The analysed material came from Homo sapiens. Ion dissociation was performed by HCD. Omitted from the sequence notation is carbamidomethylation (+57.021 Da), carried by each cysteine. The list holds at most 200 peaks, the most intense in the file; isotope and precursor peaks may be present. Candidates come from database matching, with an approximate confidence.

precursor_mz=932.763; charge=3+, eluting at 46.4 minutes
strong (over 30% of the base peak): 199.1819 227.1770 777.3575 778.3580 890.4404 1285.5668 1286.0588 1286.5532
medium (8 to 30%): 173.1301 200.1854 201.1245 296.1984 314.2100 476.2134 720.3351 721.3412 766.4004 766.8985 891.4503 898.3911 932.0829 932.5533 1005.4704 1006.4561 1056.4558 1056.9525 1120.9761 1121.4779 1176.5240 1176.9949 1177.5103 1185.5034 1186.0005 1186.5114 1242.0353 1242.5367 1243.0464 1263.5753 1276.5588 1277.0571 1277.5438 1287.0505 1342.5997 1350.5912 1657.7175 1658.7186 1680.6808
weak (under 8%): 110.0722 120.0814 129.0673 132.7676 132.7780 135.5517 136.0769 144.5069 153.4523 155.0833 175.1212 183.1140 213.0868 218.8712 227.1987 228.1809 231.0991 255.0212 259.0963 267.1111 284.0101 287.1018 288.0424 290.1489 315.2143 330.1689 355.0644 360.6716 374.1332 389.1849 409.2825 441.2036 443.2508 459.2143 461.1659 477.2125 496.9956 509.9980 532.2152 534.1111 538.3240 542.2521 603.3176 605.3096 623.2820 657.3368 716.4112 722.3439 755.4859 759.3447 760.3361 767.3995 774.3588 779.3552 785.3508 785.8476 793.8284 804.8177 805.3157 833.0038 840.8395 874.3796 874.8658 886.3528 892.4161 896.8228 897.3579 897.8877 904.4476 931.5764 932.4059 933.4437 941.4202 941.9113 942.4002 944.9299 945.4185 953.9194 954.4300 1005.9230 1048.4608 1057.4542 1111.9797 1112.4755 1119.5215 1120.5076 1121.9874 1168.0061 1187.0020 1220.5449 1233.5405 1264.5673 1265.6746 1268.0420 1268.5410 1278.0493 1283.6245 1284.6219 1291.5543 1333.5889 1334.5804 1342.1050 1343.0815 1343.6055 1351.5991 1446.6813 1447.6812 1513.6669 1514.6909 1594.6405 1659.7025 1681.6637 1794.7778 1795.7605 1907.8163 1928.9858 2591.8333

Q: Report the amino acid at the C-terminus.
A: Aspartate, D.

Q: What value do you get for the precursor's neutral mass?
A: The neutral mass is 2795.267 Da, from (m/z − 1.00728) × 3.

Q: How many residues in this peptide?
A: Number of residues: 26.

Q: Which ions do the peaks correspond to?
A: 110.0722: immonium H, 120.0814: immonium F, 136.0769: immonium Y, 155.0833: int. GP, 173.1301: int. LS-CO, 183.1140: int. LS-H2O, 199.1819: a2, 200.1854: a2 M+1, 201.1245: int. LS, 213.0868: int. ET-H2O, 227.1770: b2, 228.1809: b2 M+1, 231.0991: int. ET, 259.0963: int. EE, 287.1018: int. GND, 290.1489: y2, 296.1984: b3-H2O, 314.2100: b3, 315.2143: b3 M+1, 330.1689: int. SLE, 360.6716: y6^2+, 374.1332: int. SGND, 389.1849: y7^2+, 409.2825: b4-H2O, 443.2508: int. LSLE, 459.2143: int. SLEE, 476.2134: y4, 477.2125: y4 M+1, 538.3240: b5-H2O, 623.2820: y5, 720.3351: y6, 721.3412: y6 M+1, 722.3439: y6 M+2, 759.3447: y7-H2O, 760.3361: y7-NH3, 777.3575: y7, 778.3580: y7 M+1, 779.3552: y7 M+2, 890.4404: y8, 891.4503: y8 M+1, 897.8877: y17^2+, 898.3911: y17^2+ M+1, 941.4202: y18^2+, 944.9299: b18-H2O^2+, 945.4185: b18-NH3^2+, 953.9194: b18^2+, 1005.4704: y9, 1005.9230: y19^2+, 1056.4558: y20^2+, 1056.9525: y20^2+ M+1, 1057.4542: y20^2+ M+2, 1111.9797: y21-H2O^2+, 1112.4755: y21-H2O^2+ M+1, 1119.5215: y10, 1120.9761: y21^2+, 1121.4779: y21^2+ M+1, 1121.9874: y21^2+ M+2, 1176.5240: y11, 1176.9949: y22-NH3^2+, 1185.5034: y22^2+, 1186.0005: y22^2+ M+1, 1186.5114: y22^2+ M+2, 1233.5405: y23-NH3^2+, 1242.0353: y23^2+, 1242.5367: y23^2+ M+1, 1243.0464: y23^2+ M+2, 1263.5753: y12, 1276.5588: y24-H2O^2+, 1277.0571: y24-H2O^2+ M+1, 1283.6245: b12, 1285.5668: y24^2+, 1286.0588: y24^2+ M+1, 1286.5532: y24^2+ M+2, 1287.0505: y24^2+ M+3, 1333.5889: y13-NH3, 1342.1050: y25^2+, 1342.5997: y25^2+ M+1, 1350.5912: y13, 1351.5991: y13 M+1, 1446.6813: b13, 1447.6812: b13 M+1, 1513.6669: y14, 1657.7175: y16, 1658.7186: y16 M+1, 1794.7778: y17

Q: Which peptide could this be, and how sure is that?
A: ILSLEETESHGSYSSGNDIGPFGERD, probability 0.99

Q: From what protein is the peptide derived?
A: BTB/POZ domain-containing protein KCTD3 (KCTD3, Q9Y597), residues 470 to 495.

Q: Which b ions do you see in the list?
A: b2, b3, b12, b13 and b18.

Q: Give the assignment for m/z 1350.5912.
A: The peak at m/z 1350.5912 comes from y13, that is, the last 13 residues (SSGNDIGPFGERD), charge 1+.

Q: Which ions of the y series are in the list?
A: y2, y4, y5, y6, y7, y8, y9, y10, y11, y12, y13, y14, y16, y17, y18, y19, y20, y21, y22, y23, y24 and y25.